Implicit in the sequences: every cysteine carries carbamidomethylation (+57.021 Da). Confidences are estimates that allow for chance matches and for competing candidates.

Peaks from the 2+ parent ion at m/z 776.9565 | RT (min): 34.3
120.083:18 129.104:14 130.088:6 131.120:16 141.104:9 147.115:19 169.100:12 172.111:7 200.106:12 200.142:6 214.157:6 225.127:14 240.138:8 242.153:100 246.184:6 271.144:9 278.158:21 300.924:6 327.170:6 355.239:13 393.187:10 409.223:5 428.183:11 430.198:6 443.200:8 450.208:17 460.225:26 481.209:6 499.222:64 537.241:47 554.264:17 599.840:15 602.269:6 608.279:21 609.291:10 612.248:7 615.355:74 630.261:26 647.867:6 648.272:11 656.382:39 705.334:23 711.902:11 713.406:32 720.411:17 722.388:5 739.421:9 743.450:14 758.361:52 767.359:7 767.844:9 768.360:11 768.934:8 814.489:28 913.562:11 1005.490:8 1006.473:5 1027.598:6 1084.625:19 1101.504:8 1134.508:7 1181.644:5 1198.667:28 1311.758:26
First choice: IQINGNVAKPSANVK, 99%
Modified residues: none
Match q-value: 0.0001
Order taken from the database: P10-N13
Assigned peaks: y1 (147.115), y2 (246.184), y6 (615.355), y7 (743.450), y8 (814.489), y9 (913.562), y10 (1027.598), y11 (1084.625), y12 (1198.667), y12++ (599.840), y13 (1311.758), y13++ (656.382), y14++ (720.411), b2 (242.153), b3 (355.239), b7 (739.421), y1-H2O (129.104), y1-NH3 (130.088), y12-NH3 (1181.644), y13-NH3++ (647.867), y14-NH3++ (711.902), b2-NH3 (225.127), b7-NH3 (722.388), a2 (214.157), int AK (200.142), int GNV (271.144)

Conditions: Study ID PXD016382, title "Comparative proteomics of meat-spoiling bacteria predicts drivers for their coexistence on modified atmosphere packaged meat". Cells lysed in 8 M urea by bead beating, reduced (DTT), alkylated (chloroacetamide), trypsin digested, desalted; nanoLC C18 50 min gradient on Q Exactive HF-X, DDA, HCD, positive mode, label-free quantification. Sample conditions: material: bacterial cells; medium: meat simulation medium; time: exponential growth phase. The digest was prepared with trypsin. Spectra from Q Exactive HF-X, fragmentation method HCD.